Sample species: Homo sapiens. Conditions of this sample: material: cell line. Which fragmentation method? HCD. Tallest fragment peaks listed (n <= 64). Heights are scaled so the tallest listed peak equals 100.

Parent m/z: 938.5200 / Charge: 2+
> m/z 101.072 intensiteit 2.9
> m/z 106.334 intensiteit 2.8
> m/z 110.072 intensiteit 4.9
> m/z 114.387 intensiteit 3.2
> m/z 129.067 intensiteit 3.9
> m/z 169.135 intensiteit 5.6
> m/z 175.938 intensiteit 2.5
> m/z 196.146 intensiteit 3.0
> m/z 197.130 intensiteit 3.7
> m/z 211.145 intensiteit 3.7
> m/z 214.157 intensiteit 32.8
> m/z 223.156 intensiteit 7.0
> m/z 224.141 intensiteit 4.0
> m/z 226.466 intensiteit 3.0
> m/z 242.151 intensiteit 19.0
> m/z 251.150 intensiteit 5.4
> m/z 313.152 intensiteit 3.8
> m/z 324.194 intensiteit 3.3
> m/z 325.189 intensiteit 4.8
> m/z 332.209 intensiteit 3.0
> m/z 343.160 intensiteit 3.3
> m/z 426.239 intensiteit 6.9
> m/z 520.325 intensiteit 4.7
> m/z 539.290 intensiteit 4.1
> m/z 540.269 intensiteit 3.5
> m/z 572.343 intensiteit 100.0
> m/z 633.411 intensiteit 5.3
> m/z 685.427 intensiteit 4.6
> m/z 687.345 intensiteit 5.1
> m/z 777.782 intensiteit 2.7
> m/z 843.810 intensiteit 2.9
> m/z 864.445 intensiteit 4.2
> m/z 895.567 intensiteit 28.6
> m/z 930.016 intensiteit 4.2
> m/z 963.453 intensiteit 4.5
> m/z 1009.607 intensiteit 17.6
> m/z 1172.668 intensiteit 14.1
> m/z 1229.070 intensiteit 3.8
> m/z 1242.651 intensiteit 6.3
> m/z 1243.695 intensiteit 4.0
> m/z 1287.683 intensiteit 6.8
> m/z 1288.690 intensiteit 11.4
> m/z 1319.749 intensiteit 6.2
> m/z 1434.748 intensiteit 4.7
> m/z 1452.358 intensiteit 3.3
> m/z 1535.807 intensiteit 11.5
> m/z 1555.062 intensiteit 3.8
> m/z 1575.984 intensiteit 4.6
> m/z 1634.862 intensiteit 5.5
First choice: QIVTDFYNPLIPTNIK 0.99
PTMs: none
Molecular formula: C88H138N20O25
Protein match: Claudin-7 (CLDN7, O95471)
Species: Homo sapiens
Residues the ladder does not order: Q1-I2, P9-L10, P12-K16
Marked peaks: y5 at 572.343, y6 at 685.427, y8 at 895.567, y9 at 1009.607, y10 at 1172.668, y11 at 1319.749, y12 at 1434.748, y13 at 1535.807, y14 at 1634.862, b2 at 242.151, b2-H2O at 224.141, b3-NH3 at 324.194, b5-H2O at 539.290, b5-NH3 at 540.269, b6-NH3 at 687.345, b8-H2O at 963.453, b11-NH3 at 1287.683, a1 at 101.072, a2 at 214.157, precursor-NH3++ at 930.016, int(PL) at 211.145, int(PTN) at 313.152, int(NPL) at 325.189, int(IPTN) at 426.239